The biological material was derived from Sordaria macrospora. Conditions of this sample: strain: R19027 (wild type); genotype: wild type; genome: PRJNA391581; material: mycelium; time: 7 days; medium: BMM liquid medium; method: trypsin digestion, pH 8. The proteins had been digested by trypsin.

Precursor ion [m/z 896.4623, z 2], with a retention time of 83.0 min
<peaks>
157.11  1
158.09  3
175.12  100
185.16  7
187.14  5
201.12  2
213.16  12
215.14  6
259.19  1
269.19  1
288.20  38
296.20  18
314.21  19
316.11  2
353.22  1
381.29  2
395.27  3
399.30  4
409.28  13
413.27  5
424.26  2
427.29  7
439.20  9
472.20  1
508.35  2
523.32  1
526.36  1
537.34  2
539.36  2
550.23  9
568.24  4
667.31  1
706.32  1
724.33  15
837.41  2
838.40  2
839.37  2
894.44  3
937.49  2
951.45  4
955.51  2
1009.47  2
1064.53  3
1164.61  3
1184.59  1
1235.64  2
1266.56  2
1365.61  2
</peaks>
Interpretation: IVTIVGAEDGLGVEC(triox)LR (confidence 0.90)
Modifications: trioxidation on C15
Elemental formula: C75H130N20O28S
Theoretical neutral mass: 1790.9084 Da
Backbone bonds with an ion: 13 of 16
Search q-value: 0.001
From protein: Biotin carboxylase (SMACR_09567, A0A8S8ZG96)
Protein positions: 1713-1729
Protein's organism: Sordaria macrospora
Order taken from the database: I1-V2, G6-E8
Peaks accounted for: 175.12: y1 +R; 288.20: y2 +L; 439.20: y3 +C(triox); 568.24: y4 +E; 667.31: y5 +V; 724.33: y6 +G; 837.41: y7 +L; 894.44: y8 +G; 1009.47: y9 +D; 1266.56: y12 +GAE; 1365.61: y13 +V; 213.16: b2 +IV; 314.21: b3 +T; 427.29: b4 +I; 526.36: b5 +V; 955.51: b10; 157.11: y1-H2O; 158.09: y1-NH3; 550.23: y4-H2O; 706.32: y6-H2O; 296.20: b3-H2O; 409.28: b4-H2O; 508.35: b5-H2O; 937.49: b10-H2O; 185.16: a2; 399.30: a4; 187.14: internal TI-CO; 201.12: internal VT; 215.14: internal TI; 316.11: internal AED; 413.27: internal VTIV